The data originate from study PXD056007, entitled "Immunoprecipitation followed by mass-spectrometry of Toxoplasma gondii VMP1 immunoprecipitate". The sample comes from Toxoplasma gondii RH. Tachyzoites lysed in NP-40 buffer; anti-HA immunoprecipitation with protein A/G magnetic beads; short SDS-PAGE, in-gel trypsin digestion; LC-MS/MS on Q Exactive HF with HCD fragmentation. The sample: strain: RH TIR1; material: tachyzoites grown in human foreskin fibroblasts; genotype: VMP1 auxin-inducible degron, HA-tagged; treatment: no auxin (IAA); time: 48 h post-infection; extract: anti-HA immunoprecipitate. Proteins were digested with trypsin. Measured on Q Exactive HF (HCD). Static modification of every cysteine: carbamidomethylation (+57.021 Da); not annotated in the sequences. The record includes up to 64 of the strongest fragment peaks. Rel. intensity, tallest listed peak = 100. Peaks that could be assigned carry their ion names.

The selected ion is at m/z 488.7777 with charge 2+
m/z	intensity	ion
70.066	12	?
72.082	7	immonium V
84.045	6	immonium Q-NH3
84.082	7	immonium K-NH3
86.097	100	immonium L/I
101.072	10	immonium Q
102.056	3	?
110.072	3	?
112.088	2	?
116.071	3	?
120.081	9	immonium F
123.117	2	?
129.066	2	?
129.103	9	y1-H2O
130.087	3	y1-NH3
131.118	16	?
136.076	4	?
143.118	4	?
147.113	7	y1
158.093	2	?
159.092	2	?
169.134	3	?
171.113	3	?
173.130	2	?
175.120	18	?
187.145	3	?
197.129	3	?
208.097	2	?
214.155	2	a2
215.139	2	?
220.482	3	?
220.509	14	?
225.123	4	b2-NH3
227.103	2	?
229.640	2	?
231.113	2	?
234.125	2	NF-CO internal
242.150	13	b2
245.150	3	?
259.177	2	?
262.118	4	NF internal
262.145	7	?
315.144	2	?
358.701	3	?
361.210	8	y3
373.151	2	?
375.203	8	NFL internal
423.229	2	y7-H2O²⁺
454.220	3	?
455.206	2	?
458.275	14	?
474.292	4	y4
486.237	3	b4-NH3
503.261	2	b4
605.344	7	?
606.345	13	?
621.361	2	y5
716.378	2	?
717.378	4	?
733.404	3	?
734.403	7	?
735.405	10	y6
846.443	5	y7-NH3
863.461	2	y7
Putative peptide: LQNFLVDK
Probability correct: 0.99
PTMs: none
Elemental formula: C45H73N11O13
Theoretical neutral mass: 975.5389 Da
Mass error: +2.0 ppm
Share of listed intensity explained: 55%
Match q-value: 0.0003
Neutral mass: 975.541 Da
Residues whose order the peaks leave open: V6-D7